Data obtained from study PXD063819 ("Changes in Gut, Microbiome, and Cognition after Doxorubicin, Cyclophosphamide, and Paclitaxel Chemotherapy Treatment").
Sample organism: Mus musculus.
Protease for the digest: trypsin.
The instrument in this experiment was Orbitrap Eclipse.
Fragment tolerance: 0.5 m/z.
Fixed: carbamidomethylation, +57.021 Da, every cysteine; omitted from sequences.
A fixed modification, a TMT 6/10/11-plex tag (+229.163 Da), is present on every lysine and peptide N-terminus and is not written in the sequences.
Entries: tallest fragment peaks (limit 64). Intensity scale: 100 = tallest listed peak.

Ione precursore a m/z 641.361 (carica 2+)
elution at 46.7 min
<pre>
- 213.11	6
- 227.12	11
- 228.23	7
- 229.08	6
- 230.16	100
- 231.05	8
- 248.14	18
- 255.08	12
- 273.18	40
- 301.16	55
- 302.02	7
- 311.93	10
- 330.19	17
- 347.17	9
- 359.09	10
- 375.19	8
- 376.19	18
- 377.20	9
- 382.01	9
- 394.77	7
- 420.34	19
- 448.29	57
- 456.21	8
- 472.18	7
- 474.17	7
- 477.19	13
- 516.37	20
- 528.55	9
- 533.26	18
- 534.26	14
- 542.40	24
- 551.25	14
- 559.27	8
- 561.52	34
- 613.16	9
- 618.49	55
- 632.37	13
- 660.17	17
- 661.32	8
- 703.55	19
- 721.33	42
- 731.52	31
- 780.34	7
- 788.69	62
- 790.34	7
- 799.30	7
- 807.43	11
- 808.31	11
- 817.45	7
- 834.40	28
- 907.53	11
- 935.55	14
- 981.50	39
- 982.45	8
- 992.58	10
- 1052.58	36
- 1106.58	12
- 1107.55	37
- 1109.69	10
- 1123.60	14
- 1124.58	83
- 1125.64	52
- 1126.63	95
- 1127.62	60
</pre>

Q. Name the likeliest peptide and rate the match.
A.
- AFIGLGFGDR (almost certain)

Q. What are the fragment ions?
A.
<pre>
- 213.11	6 unassigned
- 227.12	11 unassigned
- 228.23	7 unassigned
- 229.08	6 unassigned
- 230.16	100 unassigned
- 231.05	8 unassigned
- 248.14	18 unassigned
- 255.08	12 unassigned
- 273.18	40 a1
- 301.16	55 b1
- 302.02	7 unassigned
- 311.93	10 unassigned
- 330.19	17 y3-NH3
- 347.17	9 y3
- 359.09	10 unassigned
- 375.19	8 unassigned
- 376.19	18 unassigned
- 377.20	9 unassigned
- 382.01	9 unassigned
- 394.77	7 unassigned
- 420.34	19 a2
- 448.29	57 b2
- 456.21	8 unassigned
- 472.18	7 unassigned
- 474.17	7 unassigned
- 477.19	13 y4-NH3
- 516.37	20 unassigned
- 528.55	9 unassigned
- 533.26	18 a3 or y5-H2O
- 534.26	14 unassigned
- 542.40	24 unassigned
- 551.25	14 y5
- 559.27	8 unassigned
- 561.52	34 b3
- 613.16	9 unassigned
- 618.49	55 b4
- 632.37	13 p-H2O^2
- 660.17	17 unassigned
- 661.32	8 unassigned
- 703.55	19 unassigned
- 721.33	42 y7
- 731.52	31 b5
- 780.34	7 unassigned
- 788.69	62 b6
- 790.34	7 unassigned
- 799.30	7 unassigned
- 807.43	11 unassigned
- 808.31	11 unassigned
- 817.45	7 y8-NH3
- 834.40	28 y8
- 907.53	11 unassigned
- 935.55	14 b7
- 981.50	39 y9
- 982.45	8 y9+i
- 992.58	10 b8
- 1052.58	36 unassigned
- 1106.58	12 unassigned
- 1107.55	37 b9
- 1109.69	10 unassigned
- 1123.60	14 unassigned
- 1124.58	83 unassigned
- 1125.64	52 unassigned
- 1126.63	95 unassigned
- 1127.62	60 unassigned
</pre>